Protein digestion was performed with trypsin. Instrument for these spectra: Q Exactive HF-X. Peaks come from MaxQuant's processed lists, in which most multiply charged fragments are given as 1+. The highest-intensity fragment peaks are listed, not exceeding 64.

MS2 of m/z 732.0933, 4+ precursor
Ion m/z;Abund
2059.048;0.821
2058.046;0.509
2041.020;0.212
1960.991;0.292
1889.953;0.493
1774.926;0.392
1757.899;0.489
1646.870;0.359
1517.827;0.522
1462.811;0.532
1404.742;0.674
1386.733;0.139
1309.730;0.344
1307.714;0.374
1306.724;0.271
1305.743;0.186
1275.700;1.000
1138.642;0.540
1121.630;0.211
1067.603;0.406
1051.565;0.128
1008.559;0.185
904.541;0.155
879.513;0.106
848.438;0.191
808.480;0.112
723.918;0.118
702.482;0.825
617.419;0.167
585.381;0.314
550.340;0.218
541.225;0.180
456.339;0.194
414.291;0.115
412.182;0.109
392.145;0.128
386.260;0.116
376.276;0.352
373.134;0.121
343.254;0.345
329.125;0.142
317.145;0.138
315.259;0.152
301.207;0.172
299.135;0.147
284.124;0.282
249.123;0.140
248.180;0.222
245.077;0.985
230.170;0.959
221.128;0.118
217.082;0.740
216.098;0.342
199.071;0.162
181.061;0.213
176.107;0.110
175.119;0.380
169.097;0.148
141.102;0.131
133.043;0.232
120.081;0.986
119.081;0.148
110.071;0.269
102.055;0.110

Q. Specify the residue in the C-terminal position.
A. Arginine [R].

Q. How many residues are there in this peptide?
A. A total of 23 residues.

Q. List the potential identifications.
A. DEFTNTC(cam)PADQEIEHAYSDVAK(tmt)R
Estimated confidence: firm
Other contenders: none

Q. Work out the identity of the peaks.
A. 175.119 y1, 702.482 y4, 904.541 y6, 1067.603 y7, 1138.642 y8, 1275.700 y9, 1404.742 y10, 1517.827 y11, 1646.870 y12, 1774.926 y13, 1889.953 y14, 1960.991 y15, 2058.046 y16, 245.077 b2, 392.145 b3, 1386.733 y10-H2O, 1757.899 y13-NH3, 2041.020 y16-NH3, 217.082 a2, 141.102 internal PA-CO, 169.097 internal PA, 216.098 internal TN, 221.128 internal FT-CO, 249.123 internal FT, 284.124 internal PAD, 299.135 internal TNT-H2O, 317.145 internal TNT, 329.125 internal C(cam)PA, 373.134 internal DQE, 412.182 internal PADQ, 541.225 internal PADQE, 102.055 imm. E, 110.071 imm. H, 120.081 imm. F, 133.043 imm. C(cam), 230.170 tag ion, 2059.048 y16 M+1

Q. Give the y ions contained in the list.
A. y1, y4, y6, y7, y8, y9, y10, y11, y12, y13, y14, y15 and y16.